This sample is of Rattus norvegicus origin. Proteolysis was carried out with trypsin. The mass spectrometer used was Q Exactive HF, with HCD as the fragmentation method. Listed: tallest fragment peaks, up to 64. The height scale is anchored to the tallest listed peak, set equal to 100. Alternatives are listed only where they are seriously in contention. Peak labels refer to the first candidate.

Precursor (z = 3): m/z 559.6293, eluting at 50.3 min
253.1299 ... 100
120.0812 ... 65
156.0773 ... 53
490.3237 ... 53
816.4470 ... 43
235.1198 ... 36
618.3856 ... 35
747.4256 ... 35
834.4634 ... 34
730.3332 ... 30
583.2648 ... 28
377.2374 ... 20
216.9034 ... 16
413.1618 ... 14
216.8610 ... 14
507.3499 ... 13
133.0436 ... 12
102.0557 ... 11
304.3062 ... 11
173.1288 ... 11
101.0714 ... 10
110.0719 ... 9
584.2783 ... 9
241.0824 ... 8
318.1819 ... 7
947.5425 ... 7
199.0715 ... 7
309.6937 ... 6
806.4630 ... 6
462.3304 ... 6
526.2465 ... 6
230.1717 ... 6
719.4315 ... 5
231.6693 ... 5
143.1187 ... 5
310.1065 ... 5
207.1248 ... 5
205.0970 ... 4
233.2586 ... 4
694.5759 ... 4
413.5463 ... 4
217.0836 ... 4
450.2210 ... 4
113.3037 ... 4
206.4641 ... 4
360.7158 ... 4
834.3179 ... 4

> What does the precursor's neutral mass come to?
The value is 1675.866 Da, the product of (m/z − 1.00728) and 3.

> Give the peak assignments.
m/z 156.0773: y1 +H
m/z 253.1299: y2 +P
m/z 413.1618: y3 +C[Carbamidomethyl]
m/z 526.2465: y4 +L
m/z 583.2648: y5 +G
m/z 730.3332: y6 +F
m/z 377.2374: b1 +[TMT6plex]-F
m/z 490.3237: b2 +I
m/z 618.3856: b3 +Q
m/z 747.4256: b4 +E
m/z 834.4634: b5 +S
m/z 947.5425: b6 +I
m/z 235.1198: y2-H2O
m/z 816.4470: b5-H2O
m/z 462.3304: a2
m/z 719.4315: a4
m/z 806.4630: a5
m/z 199.0715: int ES-H2O
m/z 205.0970: int FG
m/z 217.0836: int ES
m/z 318.1819: int IFG
m/z 101.0714: imm(Q)
m/z 102.0557: imm(E)
m/z 110.0719: imm(H)
m/z 120.0812: imm(F)
m/z 133.0436: imm(C(cam))
m/z 230.1717: tag ion

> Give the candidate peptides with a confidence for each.
[TMT6plex]-FIQESIFGLC[Carbamidomethyl]PH
Match probability: 0.99